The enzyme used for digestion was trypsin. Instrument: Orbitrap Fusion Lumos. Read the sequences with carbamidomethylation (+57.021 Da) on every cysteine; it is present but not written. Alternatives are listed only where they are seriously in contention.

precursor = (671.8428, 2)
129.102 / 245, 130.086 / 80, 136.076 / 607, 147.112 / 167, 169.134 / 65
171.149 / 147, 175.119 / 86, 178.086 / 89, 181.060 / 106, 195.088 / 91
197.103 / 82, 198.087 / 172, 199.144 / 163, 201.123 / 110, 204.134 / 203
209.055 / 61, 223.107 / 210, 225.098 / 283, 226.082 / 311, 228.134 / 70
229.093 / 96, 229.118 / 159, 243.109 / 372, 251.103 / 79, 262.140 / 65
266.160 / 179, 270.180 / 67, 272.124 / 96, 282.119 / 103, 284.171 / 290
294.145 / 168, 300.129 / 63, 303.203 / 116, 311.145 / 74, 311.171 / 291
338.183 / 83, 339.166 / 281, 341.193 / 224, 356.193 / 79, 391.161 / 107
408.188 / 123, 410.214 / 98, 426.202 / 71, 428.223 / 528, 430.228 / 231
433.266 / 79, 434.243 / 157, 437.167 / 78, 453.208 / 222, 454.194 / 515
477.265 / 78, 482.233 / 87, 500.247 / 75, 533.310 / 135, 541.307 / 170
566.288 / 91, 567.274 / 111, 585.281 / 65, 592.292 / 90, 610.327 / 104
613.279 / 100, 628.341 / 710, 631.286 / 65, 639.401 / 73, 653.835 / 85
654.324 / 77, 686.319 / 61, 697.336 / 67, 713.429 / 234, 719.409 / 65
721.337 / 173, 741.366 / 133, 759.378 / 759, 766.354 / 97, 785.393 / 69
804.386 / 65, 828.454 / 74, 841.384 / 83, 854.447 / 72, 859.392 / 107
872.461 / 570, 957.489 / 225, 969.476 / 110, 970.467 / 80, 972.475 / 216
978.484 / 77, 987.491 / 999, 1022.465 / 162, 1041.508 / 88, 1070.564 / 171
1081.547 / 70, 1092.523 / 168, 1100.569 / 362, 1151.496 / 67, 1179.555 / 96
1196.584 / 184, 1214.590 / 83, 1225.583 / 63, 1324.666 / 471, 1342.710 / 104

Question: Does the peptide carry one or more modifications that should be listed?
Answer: No reportable modification.

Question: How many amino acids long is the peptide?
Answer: The peptide is 12 residues long.

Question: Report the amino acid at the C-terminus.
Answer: The residue is lysine (K).

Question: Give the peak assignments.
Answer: {"y1-H2O": 129.10, "y1-NH3": 130.09, "y1": 147.11, "internal-GH": 195.09, "internal-SI": 201.12, "b2-H2O": 225.10, "b2-NH3": 226.08, "internal-NI": 228.13, "internal-ID": 229.12, "b2": 243.11, "y2-H2O": 266.16, "internal-SGH": 282.12, "y2": 284.17, "b3-H2O": 338.18, "b3-NH3": 339.17, "y3": 341.19, "b3": 356.19, "y4-H2O": 410.21, "y4": 428.22, "b4-H2O": 453.21, "b4-NH3": 454.19, "y5": 541.31, "b5-H2O": 566.29, "b5-NH3": 567.27, "y6-H2O": 610.33, "y6": 628.34, "b6-H2O": 697.34, "y7-H2O": 741.37, "y7": 759.38, "y8-H2O": 854.45, "y8": 872.46, "y9-H2O": 969.48, "y9-NH3": 970.47, "y9": 987.49, "b10-H2O": 1041.51, "y10": 1100.57, "b11-NH3": 1179.56, "b11": 1196.58}

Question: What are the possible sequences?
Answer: QNIDLMSISGHK
Match probability: 99%
Looks chimeric with: YSGGGSDSVVMVGK (2+, m/z 671.82): y2 204.13, b2 251.10, y3 303.20, y4 434.24, y5 533.31, y7 719.41, y10 978.48